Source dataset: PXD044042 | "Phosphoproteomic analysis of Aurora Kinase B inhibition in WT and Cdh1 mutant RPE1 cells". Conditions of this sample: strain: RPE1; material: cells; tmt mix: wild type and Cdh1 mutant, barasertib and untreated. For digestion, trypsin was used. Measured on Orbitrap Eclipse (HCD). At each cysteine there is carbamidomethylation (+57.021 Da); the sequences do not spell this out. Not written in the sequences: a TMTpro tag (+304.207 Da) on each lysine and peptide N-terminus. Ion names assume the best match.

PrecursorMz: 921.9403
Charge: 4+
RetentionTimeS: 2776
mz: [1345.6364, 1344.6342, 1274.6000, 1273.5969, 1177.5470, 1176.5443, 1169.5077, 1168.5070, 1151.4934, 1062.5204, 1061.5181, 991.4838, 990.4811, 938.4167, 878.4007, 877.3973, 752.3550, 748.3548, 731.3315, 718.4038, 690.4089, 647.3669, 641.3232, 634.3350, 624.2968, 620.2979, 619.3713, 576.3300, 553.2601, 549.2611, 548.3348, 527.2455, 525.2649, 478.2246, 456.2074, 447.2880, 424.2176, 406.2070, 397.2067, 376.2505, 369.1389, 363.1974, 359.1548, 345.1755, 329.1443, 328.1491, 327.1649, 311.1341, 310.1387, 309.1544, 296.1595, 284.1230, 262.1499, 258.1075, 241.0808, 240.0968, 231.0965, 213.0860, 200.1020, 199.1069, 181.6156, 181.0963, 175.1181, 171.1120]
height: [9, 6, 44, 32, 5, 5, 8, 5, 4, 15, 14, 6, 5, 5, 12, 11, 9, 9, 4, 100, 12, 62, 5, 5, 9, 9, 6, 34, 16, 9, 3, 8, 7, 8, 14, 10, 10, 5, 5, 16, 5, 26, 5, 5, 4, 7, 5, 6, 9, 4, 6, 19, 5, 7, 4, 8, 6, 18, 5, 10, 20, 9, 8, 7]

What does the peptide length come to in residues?
Length: 33 residues.

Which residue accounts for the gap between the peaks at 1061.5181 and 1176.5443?
The distance between the peaks is 115.0262, which fits the residue mass of aspartate (D), 115.0269.

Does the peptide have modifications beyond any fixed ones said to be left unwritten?
Negative.

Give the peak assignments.
175.1181 = y1 +R, 262.1499 = y2 +S, 363.1974 = y3 +T, 478.2246 = y4 +D, 549.2611 = y5 +A, 620.2979 = y6 +A, 748.3548 = y7 +Q, 877.3973 = y8 +E, 990.4811 = y9 +L, 1061.5181 = y10 +A, 1176.5443 = y11 +D, 1273.5969 = y12 +P, 1344.6342 = y13 +A, 376.2505 = b1 +A, 447.2880 = b2 +A, 576.3300 = b3 +E, 647.3669 = b4 +A, 718.4038 = b5 +A, 731.3315 = y7-NH3, 548.3348 = a3, 619.3713 = a4, 690.4089 = a5, 171.1120 = int(PT-CO), 181.0963 = int(PT-H2O), 199.1069 = int(PT), 200.1020 = int(AQ), 213.0860 = int(PD), 231.0965 = int(ET), 240.0968 = int(QE-H2O), 258.1075 = int(QE), 284.1230 = int(APD), 296.1595 = int(PPT), 309.1544 = int(PTQ-H2O), 310.1387 = int(TEP-H2O), 311.1341 = int(QEA-H2O), 327.1649 = int(PTQ), 328.1491 = int(TEP), 329.1443 = int(QEA), 359.1548 = int(TQE), 397.2067 = int(PDAL), 424.2176 = int(PPTQ), 456.2074 = int(PTQE), 527.2455 = int(PTQEA), 553.2601 = int(PPTQE), 624.2968 = int(PPTQEA), 878.4007 = y8 iso1, 991.4838 = y9 iso1, 1062.5204 = y10 iso1, 1177.5470 = y11 iso1, 1274.6000 = y12 iso1, 1345.6364 = y13 iso1

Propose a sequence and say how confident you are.
1. AAEAAPPTQEAQGETEPTEQAPDALEQAADTSR 0.99